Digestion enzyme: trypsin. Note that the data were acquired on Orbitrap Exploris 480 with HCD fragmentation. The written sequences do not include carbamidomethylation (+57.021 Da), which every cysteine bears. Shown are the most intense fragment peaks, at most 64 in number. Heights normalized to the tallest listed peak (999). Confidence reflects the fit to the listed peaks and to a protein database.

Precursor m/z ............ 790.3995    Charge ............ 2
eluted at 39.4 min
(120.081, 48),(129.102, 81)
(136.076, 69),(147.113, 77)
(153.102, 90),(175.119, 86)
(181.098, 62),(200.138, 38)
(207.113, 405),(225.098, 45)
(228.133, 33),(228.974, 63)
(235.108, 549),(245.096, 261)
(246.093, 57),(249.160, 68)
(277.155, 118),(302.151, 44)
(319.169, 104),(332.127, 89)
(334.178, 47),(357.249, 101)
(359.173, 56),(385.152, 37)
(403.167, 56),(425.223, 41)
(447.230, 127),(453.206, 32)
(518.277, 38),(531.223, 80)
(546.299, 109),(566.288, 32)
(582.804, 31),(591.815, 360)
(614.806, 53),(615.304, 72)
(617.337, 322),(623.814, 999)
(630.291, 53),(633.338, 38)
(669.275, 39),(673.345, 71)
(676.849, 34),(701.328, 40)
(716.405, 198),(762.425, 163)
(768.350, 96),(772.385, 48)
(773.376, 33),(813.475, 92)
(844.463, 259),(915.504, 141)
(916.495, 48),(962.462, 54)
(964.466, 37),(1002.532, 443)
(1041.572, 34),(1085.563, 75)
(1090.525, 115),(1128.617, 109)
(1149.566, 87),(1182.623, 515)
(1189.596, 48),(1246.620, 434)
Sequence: SFVPM[Oxidation]SAQVAVQSGR, probability 99%
PTMs: oxidation on M5
Matched intensity: 74%
Bond coverage: 12 of 14
Order taken from the database: S1-F2, S13-G14
What each peak is:
(120.081, 48) <F immonium>,(129.102, 81) <unassigned>
(136.076, 69) <unassigned>,(147.113, 77) <unassigned>
(153.102, 90) <unassigned>,(175.119, 86) <y1>
(181.098, 62) <unassigned>,(200.138, 38) <internal-QV-CO>
(207.113, 405) <a2>,(225.098, 45) <unassigned>
(228.133, 33) <internal-QV>,(228.974, 63) <unassigned>
(235.108, 549) <b2>,(245.096, 261) <internal-PM[Oxidation]>
(246.093, 57) <unassigned>,(249.160, 68) <unassigned>
(277.155, 118) <unassigned>,(302.151, 44) <unassigned>
(319.169, 104) <y3>,(332.127, 89) <internal-PM[Oxidation]S>
(334.178, 47) <b3>,(357.249, 101) <unassigned>
(359.173, 56) <unassigned>,(385.152, 37) <unassigned>
(403.167, 56) <internal-PM[Oxidation]SA>,(425.223, 41) <unassigned>
(447.230, 127) <y4>,(453.206, 32) <unassigned>
(518.277, 38) <unassigned>,(531.223, 80) <internal-PM[Oxidation]SAQ>
(546.299, 109) <y5>,(566.288, 32) <y11-H2O++>
(582.804, 31) <unassigned>,(591.815, 360) <y12-CH4SO++>
(614.806, 53) <y12-H2O++>,(615.304, 72) <y12-NH3++>
(617.337, 322) <y6>,(623.814, 999) <y12++>
(630.291, 53) <internal-PM[Oxidation]SAQV>,(633.338, 38) <unassigned>
(669.275, 39) <unassigned>,(673.345, 71) <y13++>
(676.849, 34) <unassigned>,(701.328, 40) <unassigned>
(716.405, 198) <y7>,(762.425, 163) <unassigned>
(768.350, 96) <unassigned>,(772.385, 48) <unassigned>
(773.376, 33) <unassigned>,(813.475, 92) <unassigned>
(844.463, 259) <y8>,(915.504, 141) <y9>
(916.495, 48) <unassigned>,(962.462, 54) <unassigned>
(964.466, 37) <unassigned>,(1002.532, 443) <y10>
(1041.572, 34) <unassigned>,(1085.563, 75) <y11-CH4SO>
(1090.525, 115) <unassigned>,(1128.617, 109) <unassigned>
(1149.566, 87) <y11>,(1182.623, 515) <y12-CH4SO>
(1189.596, 48) <unassigned>,(1246.620, 434) <y12>